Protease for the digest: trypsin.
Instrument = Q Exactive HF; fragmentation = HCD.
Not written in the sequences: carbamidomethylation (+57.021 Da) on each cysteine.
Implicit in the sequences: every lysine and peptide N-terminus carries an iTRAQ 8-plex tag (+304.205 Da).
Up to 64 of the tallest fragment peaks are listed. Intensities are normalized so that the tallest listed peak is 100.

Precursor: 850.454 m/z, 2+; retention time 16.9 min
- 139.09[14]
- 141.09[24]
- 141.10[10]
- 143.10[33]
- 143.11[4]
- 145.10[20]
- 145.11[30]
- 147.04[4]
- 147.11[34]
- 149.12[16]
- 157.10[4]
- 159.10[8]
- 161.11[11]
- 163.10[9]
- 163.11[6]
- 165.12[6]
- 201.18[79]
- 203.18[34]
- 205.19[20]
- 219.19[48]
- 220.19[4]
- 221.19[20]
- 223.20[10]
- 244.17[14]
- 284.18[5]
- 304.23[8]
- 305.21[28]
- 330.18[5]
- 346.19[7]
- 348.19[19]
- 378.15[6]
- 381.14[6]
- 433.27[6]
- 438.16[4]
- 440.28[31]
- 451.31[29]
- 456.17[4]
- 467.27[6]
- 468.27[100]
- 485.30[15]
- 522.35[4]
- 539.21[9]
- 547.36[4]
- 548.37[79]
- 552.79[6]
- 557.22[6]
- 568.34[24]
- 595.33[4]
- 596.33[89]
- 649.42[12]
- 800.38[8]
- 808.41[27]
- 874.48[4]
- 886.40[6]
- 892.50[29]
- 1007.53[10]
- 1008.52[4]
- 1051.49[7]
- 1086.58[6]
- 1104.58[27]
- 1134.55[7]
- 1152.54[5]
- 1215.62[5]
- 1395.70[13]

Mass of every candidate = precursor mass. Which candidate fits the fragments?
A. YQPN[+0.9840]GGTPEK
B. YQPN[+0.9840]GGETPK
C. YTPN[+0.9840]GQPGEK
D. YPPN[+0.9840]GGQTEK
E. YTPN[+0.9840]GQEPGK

Pick B, YQPN[+0.9840]GGETPK. Totals of matched b and y ions: 8 for A, 12 for B, 2 for C, 2 for D and 2 for E.

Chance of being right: 99%
Peak annotations:
m/z 305.21: tag ion
m/z 440.28: a1
m/z 451.31: y1
m/z 456.17: PN[+0.9840]GGE internal
m/z 468.27: b1
m/z 548.37: y2
m/z 552.79: y8(2+)
m/z 557.22: PN[+0.9840]GGET internal
m/z 568.34: a2
m/z 596.33: b2
m/z 649.42: y3
m/z 808.41: b4
m/z 874.48: y6-H2O
m/z 892.50: y6
m/z 1007.53: y7
m/z 1051.49: b7
m/z 1104.58: y8
m/z 1152.54: b8